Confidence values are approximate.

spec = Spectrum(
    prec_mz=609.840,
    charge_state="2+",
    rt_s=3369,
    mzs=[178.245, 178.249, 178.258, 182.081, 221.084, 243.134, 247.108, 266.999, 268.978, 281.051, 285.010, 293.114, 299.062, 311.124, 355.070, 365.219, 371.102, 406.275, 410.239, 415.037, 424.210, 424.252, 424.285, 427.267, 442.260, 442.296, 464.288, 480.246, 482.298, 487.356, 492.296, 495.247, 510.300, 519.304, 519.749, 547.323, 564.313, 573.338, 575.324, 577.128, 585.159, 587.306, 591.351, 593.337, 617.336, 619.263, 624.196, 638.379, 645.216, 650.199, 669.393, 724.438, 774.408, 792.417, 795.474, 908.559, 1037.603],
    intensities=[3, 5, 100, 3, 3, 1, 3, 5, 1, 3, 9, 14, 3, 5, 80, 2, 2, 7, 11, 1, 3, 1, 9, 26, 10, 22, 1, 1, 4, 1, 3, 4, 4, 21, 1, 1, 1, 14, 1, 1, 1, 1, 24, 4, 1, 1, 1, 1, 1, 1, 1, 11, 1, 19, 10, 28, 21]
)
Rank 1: KIGQPSIALEY (confidence 99%)
Calculated monoisotopic mass: 1217.6656 Da | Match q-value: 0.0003 | Taxon: Homo sapiens | Order taken from the database: K1-Q4, P5-I7
What each peak is: 182.081 -> y(1)+, 293.114 -> y(2)-H2O+, 311.124 -> y(2)+, 410.239 -> b(4)-NH3+, 424.210 -> y(3)+, 427.267 -> b(4)+, 482.298 -> internal-PSIAL, 495.247 -> y(4)+, 510.300 -> b(10)-H2O++, 519.304 -> b(10)++, 593.337 -> b(6)-H2O+, 724.438 -> b(7)+, 774.408 -> y(7)-H2O+, 792.417 -> y(7)+, 795.474 -> b(8)+, 908.559 -> b(9)+, 1037.603 -> b(10)+

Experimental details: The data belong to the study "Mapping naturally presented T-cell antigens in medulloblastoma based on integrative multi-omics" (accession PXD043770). organism=Homo sapiens. Conditions of this sample: material: brain tumor tissue; clinical group: medulloblastoma; extract: HLA class I immunoprecipitation (W6/32). Measurement was carried out with no protease digestion. Fragmentation: CID; instrument: Orbitrap Fusion Lumos.